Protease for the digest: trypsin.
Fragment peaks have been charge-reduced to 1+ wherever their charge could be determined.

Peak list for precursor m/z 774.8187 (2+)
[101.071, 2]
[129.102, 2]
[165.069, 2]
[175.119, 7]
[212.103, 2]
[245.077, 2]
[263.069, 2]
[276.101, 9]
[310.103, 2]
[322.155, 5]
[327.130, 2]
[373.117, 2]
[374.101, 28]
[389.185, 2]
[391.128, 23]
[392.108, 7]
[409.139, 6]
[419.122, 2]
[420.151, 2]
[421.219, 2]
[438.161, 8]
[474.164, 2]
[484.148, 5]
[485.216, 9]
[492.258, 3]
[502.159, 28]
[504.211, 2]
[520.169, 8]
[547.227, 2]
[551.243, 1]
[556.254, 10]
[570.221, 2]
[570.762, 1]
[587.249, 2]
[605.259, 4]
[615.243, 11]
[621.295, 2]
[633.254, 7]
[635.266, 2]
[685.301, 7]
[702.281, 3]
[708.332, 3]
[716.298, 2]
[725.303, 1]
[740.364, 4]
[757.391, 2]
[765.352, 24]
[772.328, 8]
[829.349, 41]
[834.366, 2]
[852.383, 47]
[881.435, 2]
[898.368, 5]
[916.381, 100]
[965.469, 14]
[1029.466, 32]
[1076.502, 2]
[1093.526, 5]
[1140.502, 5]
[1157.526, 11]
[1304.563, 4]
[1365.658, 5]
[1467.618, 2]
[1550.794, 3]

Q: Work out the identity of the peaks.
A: 101.07 [immonium Q] | 175.12 [y1] | 245.08 [b2] | 263.07 [internal DM[Oxidation]] | 276.10 [internal M[Oxidation]Q] | 322.16 [y2] | 374.10 [b3-H2O] | 389.19 [internal M[Oxidation]QL] | 391.13 [internal DM[Oxidation]Q] | 392.11 [b3] | 421.22 [y3-CH4SO] | 485.22 [y3] | 492.26 [y4-CH4SO] | 502.16 [b4-H2O] | 504.21 [internal DM[Oxidation]QL] | 520.17 [b4] | 556.25 [y4] | 605.26 [a5] | 615.24 [b5-H2O] | 621.30 [y5-CH4SO] | 633.25 [b5] | 685.30 [y5] | 702.28 [b6-H2O] | 708.33 [y6-CH4SO] | 765.35 [y7-CH4SO] | 772.33 [y6] | 829.35 [y7] | 852.38 [y8-CH4SO] | 898.37 [y8-H2O] | 916.38 [y8] | 965.47 [y9-CH4SO] | 1029.47 [y9] | 1093.53 [y10-CH4SO] | 1140.50 [y10-NH3] | 1157.53 [y10] | 1304.56 [y11]

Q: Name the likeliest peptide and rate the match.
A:
  EDM[Oxidation]QLSGSEAYM[Oxidation]R: very strong

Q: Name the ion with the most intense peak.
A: The ion observed at m/z 916.381 is y8. It represents the last 8 residues (SGSEAYMR), charge 1+.

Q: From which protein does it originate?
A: LOW QUALITY PROTEIN: uncharacterized protein LOC104234942 (LOC104234942, A0A1U7XIW6, Nicotiana sylvestris), residues 185 to 197; number of other genes with the same peptide: 3.